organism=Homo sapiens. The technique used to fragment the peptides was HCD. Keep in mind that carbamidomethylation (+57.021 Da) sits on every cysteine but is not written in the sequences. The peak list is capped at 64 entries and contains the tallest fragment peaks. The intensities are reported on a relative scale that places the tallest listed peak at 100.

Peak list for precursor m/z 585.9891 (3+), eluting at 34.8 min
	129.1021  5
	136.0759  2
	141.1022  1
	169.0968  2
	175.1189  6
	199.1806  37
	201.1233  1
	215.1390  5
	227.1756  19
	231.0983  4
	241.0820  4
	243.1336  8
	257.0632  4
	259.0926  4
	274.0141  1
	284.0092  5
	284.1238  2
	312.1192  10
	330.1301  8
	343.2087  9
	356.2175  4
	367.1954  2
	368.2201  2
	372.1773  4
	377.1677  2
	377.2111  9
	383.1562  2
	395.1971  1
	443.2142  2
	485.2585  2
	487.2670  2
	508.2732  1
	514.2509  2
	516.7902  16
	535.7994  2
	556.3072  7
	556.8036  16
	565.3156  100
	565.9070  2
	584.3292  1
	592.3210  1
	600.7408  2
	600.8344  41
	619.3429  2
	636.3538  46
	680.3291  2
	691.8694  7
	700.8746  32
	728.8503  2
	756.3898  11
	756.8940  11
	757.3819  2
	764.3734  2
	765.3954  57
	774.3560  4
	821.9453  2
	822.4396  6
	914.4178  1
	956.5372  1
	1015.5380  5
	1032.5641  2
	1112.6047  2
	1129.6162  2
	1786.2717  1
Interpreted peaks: 175.1189 = y1 | 343.2087 = y3 | 368.2201 = y6^2+ | 1032.5641 = y9 | 516.7902 = y9^2+ | 1129.6162 = y10 | 565.3156 = y10^2+ | 600.8344 = y11^2+ | 636.3538 = y12^2+ | 700.8746 = y13^2+ | 765.3954 = y14^2+ | 821.9453 = y15^2+ | 227.1756 = b2 | 356.2175 = b3 | 485.2585 = b4 | 619.3429 = y5-17 | 1015.5380 = y9-17 | 508.2732 = y9-17^2+ | 1112.6047 = y10-17 | 556.8036 = y10-17^2+ | 592.3210 = y11-17^2+ | 691.8694 = y13-18^2+ | 756.3898 = y14-18^2+ | 199.1806 = a2 | 141.1022 = int. AP-28 | 169.0968 = int. AP | 215.1390 = int. LE-28 | 231.0983 = int. EE-28 | 241.0820 = int. EE-18 | 243.1336 = int. LE | 259.0926 = int. EE | 312.1192 = int. EEA-18 | 330.1301 = int. EEA | 372.1773 = int. LEE | 443.2142 = int. LEEA | 756.8940 = y14-18^2+ isotope
Leading candidate: LLEEAAPPAEVHRPAR - 0.99
Molecular formula: C77H126N24O23; Precursor mass error: +1.5 ppm; Source protein: Protein phosphatase Slingshot homolog 1 (SSH1, Q8WYL5); Residues the ladder does not order: P8-E10, V11-R13, P14-A15